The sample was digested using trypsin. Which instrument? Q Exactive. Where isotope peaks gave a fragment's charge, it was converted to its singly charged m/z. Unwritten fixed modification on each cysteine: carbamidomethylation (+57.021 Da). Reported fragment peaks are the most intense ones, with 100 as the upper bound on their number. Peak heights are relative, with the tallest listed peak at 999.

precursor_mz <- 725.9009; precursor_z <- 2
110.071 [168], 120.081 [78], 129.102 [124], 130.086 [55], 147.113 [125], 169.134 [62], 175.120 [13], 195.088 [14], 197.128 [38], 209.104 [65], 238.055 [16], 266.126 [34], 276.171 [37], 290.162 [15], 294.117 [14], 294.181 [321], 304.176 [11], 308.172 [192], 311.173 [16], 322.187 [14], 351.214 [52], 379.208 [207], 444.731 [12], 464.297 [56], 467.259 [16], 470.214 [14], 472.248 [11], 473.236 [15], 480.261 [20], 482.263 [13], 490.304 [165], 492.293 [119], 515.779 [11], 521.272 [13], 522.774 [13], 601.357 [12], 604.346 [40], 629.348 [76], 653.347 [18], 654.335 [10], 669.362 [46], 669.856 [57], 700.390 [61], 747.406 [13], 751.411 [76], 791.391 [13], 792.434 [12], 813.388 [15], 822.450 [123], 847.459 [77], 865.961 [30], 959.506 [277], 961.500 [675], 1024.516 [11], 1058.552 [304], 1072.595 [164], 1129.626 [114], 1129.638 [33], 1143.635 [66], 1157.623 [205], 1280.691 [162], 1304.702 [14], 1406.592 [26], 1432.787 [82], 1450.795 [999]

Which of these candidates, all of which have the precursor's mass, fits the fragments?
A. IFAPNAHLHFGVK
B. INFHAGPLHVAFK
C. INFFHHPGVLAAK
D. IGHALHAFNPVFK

IGHALHAFNPVFK, option D.

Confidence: near certain, 99%
Matched peaks:
mz,ion
147.11,y1
294.18,y2
490.30,y4
604.35,y5
751.41,y6
822.45,y7
959.51,y8
480.26,y8++
1072.60,y9
1143.64,y10
1280.69,y11
669.36,y12++
308.17,b3
379.21,b4
492.29,b5
629.35,b6
700.39,b7
847.46,b8
961.50,b9
1058.55,b10
1157.62,b11
1304.70,b12
129.10,y1-H2O
130.09,y1-NH3
276.17,y2-H2O
290.16,b3-H2O
472.25,b9-H2O++
521.27,b10-NH3++
351.21,a4
464.30,a5
601.36,a6
1129.63,a11
1450.80,precursor
169.13,internal PV-CO
195.09,internal GH
197.13,internal PV
209.10,internal HA
266.13,internal GHA
311.17,internal NPV
322.19,internal HAL
470.21,internal HAFN
110.07,imm(H)
120.08,imm(F)